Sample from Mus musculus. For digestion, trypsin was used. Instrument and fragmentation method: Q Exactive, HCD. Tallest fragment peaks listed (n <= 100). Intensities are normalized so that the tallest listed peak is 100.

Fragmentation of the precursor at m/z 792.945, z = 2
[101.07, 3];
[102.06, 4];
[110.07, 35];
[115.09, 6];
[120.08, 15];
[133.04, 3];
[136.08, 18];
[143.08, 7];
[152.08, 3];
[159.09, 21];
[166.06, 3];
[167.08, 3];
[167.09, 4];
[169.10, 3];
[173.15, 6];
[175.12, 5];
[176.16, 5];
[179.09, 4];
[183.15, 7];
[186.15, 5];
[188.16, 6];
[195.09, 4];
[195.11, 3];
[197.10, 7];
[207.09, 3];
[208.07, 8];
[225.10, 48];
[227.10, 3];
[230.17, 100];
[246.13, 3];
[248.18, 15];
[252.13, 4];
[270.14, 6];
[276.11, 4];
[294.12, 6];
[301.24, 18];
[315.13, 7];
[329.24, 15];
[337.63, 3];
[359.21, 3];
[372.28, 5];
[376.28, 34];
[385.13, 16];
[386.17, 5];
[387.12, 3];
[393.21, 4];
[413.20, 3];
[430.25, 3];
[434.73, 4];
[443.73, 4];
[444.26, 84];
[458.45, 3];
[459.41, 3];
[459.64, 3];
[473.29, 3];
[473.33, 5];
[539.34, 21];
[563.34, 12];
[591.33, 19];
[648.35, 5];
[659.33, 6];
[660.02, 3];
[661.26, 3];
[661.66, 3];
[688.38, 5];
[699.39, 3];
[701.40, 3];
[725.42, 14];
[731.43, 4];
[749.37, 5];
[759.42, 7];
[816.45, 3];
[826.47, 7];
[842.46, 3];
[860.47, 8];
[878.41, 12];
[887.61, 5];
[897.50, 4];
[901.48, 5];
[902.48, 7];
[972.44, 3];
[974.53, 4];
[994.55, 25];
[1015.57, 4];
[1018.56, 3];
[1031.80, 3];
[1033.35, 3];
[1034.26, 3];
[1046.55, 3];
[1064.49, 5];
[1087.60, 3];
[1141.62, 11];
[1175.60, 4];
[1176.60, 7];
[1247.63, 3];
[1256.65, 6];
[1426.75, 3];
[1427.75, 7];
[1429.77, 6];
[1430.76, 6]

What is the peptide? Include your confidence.
1. [TMT6plex]-VDFPATWYK[TMT6plex], 0.99

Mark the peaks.
120.08: immonium F, 136.08: immonium Y, 159.09: immonium W, 230.17: intact tag, 252.13: int. PAT-H2O, 270.14: int. PAT, 301.24: a1, 329.24: b1, 376.28: y1, 444.26: b2, 539.34: y2, 563.34: a3, 591.33: b3, 688.38: b4, 725.42: y3, 731.43: a5, 759.42: b5, 826.47: y4, 842.46: b6-H2O, 860.47: b6, 897.50: y5, 994.55: y6, 1018.56: a7, 1046.55: b7, 1141.62: y7, 1256.65: y8